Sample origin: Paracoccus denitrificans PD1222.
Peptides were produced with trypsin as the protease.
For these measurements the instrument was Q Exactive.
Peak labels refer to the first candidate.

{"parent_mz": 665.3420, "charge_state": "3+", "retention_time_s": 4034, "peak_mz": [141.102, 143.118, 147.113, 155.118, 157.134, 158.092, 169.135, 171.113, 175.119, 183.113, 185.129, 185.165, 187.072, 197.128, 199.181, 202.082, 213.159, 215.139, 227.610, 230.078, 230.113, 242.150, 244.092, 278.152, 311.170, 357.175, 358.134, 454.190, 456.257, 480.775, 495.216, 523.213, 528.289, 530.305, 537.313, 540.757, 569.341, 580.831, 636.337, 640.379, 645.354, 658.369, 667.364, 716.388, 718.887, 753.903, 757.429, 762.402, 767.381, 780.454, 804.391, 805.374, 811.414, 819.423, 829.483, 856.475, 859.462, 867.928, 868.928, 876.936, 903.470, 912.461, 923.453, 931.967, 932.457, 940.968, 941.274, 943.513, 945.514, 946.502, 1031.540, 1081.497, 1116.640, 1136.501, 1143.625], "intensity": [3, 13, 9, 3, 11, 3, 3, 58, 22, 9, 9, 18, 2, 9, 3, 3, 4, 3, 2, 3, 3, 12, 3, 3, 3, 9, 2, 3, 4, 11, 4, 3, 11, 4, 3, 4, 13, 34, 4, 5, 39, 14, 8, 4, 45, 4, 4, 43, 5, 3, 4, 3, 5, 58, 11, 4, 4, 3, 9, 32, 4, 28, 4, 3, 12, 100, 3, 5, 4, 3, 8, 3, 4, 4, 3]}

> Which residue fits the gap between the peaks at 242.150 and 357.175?
The observed gap, 115.025, agrees with the residue mass of aspartate (D), 115.027.

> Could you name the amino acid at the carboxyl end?
R, arginine.

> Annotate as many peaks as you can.
175.119 y1 +R
528.289 y5
480.775 y8 2+ +YLR
537.313 y9 2+ +I
580.831 y10 2+ +S
645.354 y11 2+ +E
718.887 y12 2+ +F
762.402 y13 2+ +S
819.423 y14 2+ +N
876.936 y15 2+ +D
912.461 y16 2+ +A
940.968 y17 2+ +G
171.113 b2 +IG
242.150 b3 +A
357.175 b4 +D
158.092 y1-NH3
667.364 y6-NH3
780.454 y7-NH3
943.513 y8-NH3
1143.625 y10-NH3
867.928 y15-H2O 2+
931.967 y17-H2O 2+
932.457 y17-NH3 2+
454.190 b5-NH3
143.118 a2
187.072 int(AD)
202.082 int(NS)
230.078 int(DN)
244.092 int(GAD)
358.134 int(GADN)
530.305 int(YLRP)

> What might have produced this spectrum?
- IGADNSFESIYLRPANAR [very high]

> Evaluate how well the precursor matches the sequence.
The expected m/z is 665.3412, making the error +1.2 ppm.

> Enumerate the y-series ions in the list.
y1, y5, y8, y9, y10, y11, y12, y13, y14, y15, y16 and y17.